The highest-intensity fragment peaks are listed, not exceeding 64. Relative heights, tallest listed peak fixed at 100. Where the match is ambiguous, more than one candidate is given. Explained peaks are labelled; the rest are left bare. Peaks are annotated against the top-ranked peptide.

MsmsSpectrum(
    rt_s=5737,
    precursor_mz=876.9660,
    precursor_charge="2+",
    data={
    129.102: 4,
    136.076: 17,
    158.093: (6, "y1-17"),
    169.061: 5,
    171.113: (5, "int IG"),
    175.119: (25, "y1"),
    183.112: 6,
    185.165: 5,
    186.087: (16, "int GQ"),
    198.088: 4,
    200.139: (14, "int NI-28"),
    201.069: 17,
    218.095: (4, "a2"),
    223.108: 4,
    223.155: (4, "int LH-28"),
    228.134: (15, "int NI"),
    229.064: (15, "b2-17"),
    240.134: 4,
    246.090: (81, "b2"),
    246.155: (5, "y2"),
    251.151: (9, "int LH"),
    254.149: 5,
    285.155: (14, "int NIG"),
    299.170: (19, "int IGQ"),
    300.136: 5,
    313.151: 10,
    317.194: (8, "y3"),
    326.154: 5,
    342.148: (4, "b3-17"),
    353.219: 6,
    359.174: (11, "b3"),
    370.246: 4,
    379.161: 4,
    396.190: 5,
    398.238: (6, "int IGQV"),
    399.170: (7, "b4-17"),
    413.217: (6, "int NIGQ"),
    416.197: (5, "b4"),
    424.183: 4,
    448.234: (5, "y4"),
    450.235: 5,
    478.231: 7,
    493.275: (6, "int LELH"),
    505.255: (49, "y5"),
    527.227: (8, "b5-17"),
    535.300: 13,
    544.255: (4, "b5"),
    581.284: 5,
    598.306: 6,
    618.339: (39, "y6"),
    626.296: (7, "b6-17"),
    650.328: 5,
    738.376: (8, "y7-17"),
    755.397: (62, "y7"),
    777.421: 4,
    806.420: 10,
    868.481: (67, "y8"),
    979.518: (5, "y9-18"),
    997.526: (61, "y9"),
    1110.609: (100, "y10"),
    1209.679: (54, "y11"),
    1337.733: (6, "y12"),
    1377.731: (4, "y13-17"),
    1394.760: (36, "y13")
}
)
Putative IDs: {"MNIGQVLELHLGMAAR": "99%"}
Modified residues: none
Formula: C75H129N23O21S2
Theoretical neutral mass: 1751.9175 Da
Matched intensity: 83%
Backbone bonds with an ion: 14 of 15
Protein: DNA-directed RNA polymerase subunit beta (rpoB, A0A0B6AKT8)
Residues: 966-981
Organism: Priestia megaterium
Order taken from the database: M1-N2

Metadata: This sample is of Priestia megaterium NBRC 15308 = ATCC 14581 origin. Experimental condition: strain: NBRC 15308 (ATCC 14581). Enzymatic digestion was performed using trypsin. Instrument = Q Exactive.